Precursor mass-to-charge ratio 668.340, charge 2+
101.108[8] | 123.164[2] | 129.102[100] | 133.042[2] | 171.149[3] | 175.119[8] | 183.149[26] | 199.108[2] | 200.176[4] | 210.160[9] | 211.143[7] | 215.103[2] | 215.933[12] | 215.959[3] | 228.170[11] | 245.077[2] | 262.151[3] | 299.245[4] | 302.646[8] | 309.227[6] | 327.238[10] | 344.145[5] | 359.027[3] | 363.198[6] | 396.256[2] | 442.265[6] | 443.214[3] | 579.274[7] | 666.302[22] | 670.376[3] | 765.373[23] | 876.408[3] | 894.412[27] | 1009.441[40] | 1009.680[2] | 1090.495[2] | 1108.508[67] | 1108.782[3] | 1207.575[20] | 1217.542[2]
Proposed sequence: KVVDEVSSETSR, 99%
Elemental formula: C54H94N16O23; Monoisotopic mass: 1334.6678 Da; Share of listed intensity explained: 65%; Bonds covered: 10 of 11; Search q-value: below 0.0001; Order taken from the database: S8-E9
Peak assignments: 101.108: a_1, 175.119: y_1, 200.176: a_2, 210.160: b_2-H2O, 211.143: b_2-NH3, 215.103: internal-VD, 228.170: b_2, 245.077: internal-DE, 262.151: y_2, 299.245: a_3, 309.227: b_3-H2O, 327.238: b_3, 344.145: internal-VDE, 363.198: y_3, 442.265: b_4, 443.214: internal-VVDE, 579.274: y_5, 666.302: y_6, 670.376: b_6, 765.373: y_7, 876.408: y_8-H2O, 894.412: y_8, 1009.441: y_9, 1090.495: y_10-H2O, 1108.508: y_10, 1207.575: y_11

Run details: The origin of the sample is Echinococcus multilocularis. Sample conditions: material: metacestode vesicle tissue; method: nanoLC C18, Q Exactive, data-dependent label-free. Proteolysis: trypsin. Fragment ions were generated by HCD.